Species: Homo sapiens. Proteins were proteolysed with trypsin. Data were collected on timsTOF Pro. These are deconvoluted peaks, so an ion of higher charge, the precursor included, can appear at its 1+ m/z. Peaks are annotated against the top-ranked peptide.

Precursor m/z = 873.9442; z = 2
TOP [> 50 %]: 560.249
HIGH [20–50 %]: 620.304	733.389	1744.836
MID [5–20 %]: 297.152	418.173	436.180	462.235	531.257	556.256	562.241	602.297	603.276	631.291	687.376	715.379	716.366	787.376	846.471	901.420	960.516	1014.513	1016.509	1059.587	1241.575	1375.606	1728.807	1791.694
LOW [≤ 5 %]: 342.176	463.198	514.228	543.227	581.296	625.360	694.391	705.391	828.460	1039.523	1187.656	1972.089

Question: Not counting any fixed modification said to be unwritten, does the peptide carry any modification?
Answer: No.

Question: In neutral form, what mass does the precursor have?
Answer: The m/z less the proton mass (1.00728), all multiplied by 2, is 1745.874 Da.

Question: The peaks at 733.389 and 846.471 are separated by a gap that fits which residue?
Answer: Spacing 113.082 -> leucine or isoleucine (L/I), residue mass 113.084.

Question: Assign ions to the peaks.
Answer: int(NVGA) at 342.176, b4-H2O at 418.173, b4 at 436.180, int(NFSL) at 462.235, y5 at 463.198, b5-H2O at 531.257, y6-NH3 at 543.227, y6 at 560.249, b6-H2O at 602.297, b6-NH3 at 603.276, b6 at 620.304, y7 at 631.291, a7 at 705.391, b7-H2O at 715.379, b7-NH3 at 716.366, b7 at 733.389, y9 at 787.376, b8-H2O at 828.460, b8 at 846.471, y10 at 901.420, b9 at 960.516, y11 at 1014.513, b10 at 1059.587

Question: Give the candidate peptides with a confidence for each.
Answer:
1) SNFSLAILNVGAPAAGMN, probability 99%

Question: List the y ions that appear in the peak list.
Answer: y5, y6, y7, y9, y10 and y11.

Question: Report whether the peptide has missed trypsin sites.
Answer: The peptide contains none.

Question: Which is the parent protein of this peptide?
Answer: ATP-dependent 6-phosphofructokinase, liver type (PFKL, P17858), residues 398 to 415.

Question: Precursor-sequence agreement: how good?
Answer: Theoretical m/z 873.9458; mass error -1.8 ppm.